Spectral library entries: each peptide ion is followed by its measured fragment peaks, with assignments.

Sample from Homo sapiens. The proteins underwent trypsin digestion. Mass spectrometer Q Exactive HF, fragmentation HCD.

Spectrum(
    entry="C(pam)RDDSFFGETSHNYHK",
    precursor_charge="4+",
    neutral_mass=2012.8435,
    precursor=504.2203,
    mass_to_charge=np.array([143.118, 147.113, 155.081, 159.076, 175.119, 185.165, 187.072, 201.123, 205.097, 205.457, 207.113, 217.137, 244.166, 245.132, 260.197, 266.161, 272.172, 284.172, 288.203, 300.062, 334.143, 369.226, 375.158, 416.035, 441.178, 443.714, 447.237, 449.695, 450.749, 490.233, 508.251, 523.227, 527.742, 536.744, 561.203, 561.279, 601.274, 610.277, 614.302, 619.271, 620.238, 630.230, 632.306, 648.240, 650.235, 669.819, 678.826, 698.338, 762.353, 766.314, 767.316, 777.294, 785.368, 789.315, 795.307, 808.367, 836.380, 886.419, 926.379, 936.390, 944.382, 1072.489, 1073.471, 1074.455]),
    rel_int=np.array([79, 293, 131, 90, 261, 58, 126, 72, 143, 59, 64, 81, 86, 64, 123, 96, 289, 122, 116, 70, 57, 99, 84, 61, 72, 164, 64, 94, 77, 65, 87, 67, 207, 548, 486, 77, 144, 327, 521, 76, 154, 388, 157, 999, 79, 117, 80, 187, 73, 155, 428, 73, 214, 75, 622, 61, 58, 205, 91, 78, 69, 85, 98, 75]),
    assignment=["", "y1", "", "internal GE-CO", "", "", "internal GE", "", "internal FG", "", "", "", "", "", "", "y2-H2O", "", "y2", "", "", "", "", "", "", "", "y7(2+)", "y3", "", "", "", "", "", "y9-H2O(2+)", "y9(2+)", "b4", "y4", "y10-H2O(2+)", "y10(2+)", "", "", "", "b5-H2O", "", "b5", "", "", "", "y5", "", "", "a6", "b6-H2O", "y6", "", "b6", "", "", "y7", "", "", "", "y9", "", ""]
)
Reliability: very strong, 99%